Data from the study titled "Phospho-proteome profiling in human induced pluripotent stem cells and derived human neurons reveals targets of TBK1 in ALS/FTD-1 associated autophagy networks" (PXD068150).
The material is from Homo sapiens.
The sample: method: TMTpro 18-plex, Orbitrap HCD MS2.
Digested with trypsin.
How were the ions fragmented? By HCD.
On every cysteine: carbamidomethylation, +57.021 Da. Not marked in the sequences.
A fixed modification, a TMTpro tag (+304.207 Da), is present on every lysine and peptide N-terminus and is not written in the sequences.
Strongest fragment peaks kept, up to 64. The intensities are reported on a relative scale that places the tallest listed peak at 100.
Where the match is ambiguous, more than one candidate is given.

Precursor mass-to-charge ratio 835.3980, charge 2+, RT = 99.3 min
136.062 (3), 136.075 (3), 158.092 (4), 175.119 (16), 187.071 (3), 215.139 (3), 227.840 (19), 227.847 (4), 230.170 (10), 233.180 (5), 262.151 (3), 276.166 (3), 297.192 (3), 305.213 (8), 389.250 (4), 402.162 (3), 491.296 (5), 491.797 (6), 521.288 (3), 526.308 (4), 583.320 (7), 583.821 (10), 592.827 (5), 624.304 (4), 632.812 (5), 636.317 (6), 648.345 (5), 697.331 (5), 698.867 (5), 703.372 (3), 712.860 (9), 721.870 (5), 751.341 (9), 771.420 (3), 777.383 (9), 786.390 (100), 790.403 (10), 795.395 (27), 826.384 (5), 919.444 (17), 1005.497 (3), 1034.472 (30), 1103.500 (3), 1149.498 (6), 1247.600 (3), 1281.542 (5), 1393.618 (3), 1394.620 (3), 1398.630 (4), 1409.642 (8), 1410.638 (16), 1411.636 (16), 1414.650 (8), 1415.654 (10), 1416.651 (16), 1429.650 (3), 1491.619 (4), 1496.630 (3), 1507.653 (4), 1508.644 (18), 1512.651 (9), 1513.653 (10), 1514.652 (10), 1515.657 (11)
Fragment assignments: y1 = 175.119 | y2 = 276.166 | y3 = 389.250 | y7 = 703.372 | y8 = 790.403 | y9 = 919.444 | y10 = 1034.472 | y11 = 1149.498 | b2 = 521.288 | b3 = 636.317 | b4 = 751.341 | b10 = 1281.542 | b11 = 1394.620 | y1-NH3 = 158.092 | parent-H2O 2+ = 826.384 | tag ion = 305.213
Best candidate: SEDDESGAGELTR
How sure: 99%
Alternatives: none close
Modifications: only the fixed ones
Chemical formula: C60[13C]7H109N17[15N]2O30
Precursor error: +3.1 ppm
Residues the ladder does not order: S1-E2, G7-E10